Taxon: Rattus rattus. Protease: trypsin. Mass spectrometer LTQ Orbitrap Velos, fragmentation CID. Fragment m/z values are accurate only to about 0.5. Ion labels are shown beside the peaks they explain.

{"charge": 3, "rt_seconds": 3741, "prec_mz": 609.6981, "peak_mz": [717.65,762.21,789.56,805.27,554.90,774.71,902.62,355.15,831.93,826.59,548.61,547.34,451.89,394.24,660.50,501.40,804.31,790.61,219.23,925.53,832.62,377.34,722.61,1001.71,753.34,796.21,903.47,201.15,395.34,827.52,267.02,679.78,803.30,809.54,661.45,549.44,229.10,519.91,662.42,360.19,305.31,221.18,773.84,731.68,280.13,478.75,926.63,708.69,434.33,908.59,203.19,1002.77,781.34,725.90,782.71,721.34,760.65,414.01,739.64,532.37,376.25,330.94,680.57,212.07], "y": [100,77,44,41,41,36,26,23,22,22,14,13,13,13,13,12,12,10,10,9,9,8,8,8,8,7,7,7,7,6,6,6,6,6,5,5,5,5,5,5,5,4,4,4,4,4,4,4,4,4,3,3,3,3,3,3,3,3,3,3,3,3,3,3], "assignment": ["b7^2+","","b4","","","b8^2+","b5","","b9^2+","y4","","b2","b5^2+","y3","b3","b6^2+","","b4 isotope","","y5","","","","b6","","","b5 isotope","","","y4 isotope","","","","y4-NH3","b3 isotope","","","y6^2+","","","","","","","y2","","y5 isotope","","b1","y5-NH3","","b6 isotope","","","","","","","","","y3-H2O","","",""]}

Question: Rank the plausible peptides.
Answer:
- (+304.21)-ELLEIVK(+304.21)NNF, confident, 99%

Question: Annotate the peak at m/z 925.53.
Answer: Identity of m/z 925.53: y5 - the last 5 residues (VKNNF), charge 1+.

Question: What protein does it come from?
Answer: S-adenosylmethionine synthase isoform type-2 (Mat2a, P18298, Rattus norvegicus), residues 344 to 353; it is shared, with other genes numbering 2.

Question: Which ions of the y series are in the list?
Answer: y2, y3, y4, y5 and y6.